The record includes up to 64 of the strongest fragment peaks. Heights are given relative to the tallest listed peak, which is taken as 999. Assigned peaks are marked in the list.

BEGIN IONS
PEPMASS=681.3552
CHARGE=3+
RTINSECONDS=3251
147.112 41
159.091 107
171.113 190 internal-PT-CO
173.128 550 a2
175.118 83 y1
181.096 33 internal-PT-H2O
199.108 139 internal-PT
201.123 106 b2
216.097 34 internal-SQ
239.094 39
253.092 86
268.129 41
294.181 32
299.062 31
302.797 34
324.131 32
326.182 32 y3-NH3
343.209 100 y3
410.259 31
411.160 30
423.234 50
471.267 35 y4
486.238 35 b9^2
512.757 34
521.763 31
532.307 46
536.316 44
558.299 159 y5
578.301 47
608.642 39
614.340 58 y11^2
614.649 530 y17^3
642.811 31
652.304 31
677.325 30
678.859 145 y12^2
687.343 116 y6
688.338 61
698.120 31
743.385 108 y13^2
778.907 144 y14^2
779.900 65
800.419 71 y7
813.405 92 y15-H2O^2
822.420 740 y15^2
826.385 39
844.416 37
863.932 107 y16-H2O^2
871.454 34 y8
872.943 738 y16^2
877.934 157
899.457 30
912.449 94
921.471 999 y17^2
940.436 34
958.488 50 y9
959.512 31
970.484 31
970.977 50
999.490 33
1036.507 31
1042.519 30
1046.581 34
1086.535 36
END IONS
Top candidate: SLPTSAEERISALESQPAR
Probability correct: 0.99
Close rivals: none found
Mods: none | Formula: C85H144N26O32 | Calculated monoisotopic mass: 2041.0440 Da | Mass error: -0.1 ppm | Share of listed intensity explained: 76% | Bond coverage: 16 of 18 | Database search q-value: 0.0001 | Protein match: Protein PRRC2C (Prrc2c, Q3TLH4) | Residues: 878-896 | Protein's organism: Mus musculus | Order taken from the database: S1-L2, P17-A18

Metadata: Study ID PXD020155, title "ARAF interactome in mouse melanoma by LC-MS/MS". Taxon: Mus musculus. Sample details: strain: NRAS-mutated mouse melanoma cells; material: cultured melanoma cells; medium: HAM F-12 with 10% fetal bovine serum; extract: anti-ARAF immunoprecipitation, on-bead tryptic digest. The digestion used trypsin. Run on Q Exactive HF-X, fragmented with HCD.